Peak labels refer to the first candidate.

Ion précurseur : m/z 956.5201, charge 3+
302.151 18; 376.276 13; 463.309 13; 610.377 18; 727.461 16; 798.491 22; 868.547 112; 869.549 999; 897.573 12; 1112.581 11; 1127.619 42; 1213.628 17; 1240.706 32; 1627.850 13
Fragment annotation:
y1 376.276
y2 463.309
y3 610.377
y8 1112.581
y9 1213.628
y13 1627.850
b5 727.461
b6 798.491
b7 897.573
b9 1127.619
b10 1240.706
Interpretation: (+229.16)-LLAAEAVDDIPFGITSNSDVFSK(+229.16)
Chance of being right: 90%
Modified residues: a TMT 6/10/11-plex tag on the N-terminus and a TMT 6/10/11-plex tag on K23; Bond coverage: 10 of 22; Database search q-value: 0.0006; Source protein: Protein disulfide-isomerase (P4hb, P04785); Position in protein: 175-197; Species: Rattus norvegicus; Order taken from the database: L1-E5, P11-I14, S16-V20

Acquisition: Sample origin: Rattus norvegicus. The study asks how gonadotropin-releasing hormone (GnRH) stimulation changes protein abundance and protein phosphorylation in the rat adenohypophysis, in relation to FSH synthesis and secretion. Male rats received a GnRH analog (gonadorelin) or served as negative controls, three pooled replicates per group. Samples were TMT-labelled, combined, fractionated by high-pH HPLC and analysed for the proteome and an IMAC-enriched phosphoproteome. Cleaved with trypsin. Instrument used: Q Exactive HF. Fragmentation used: HCD.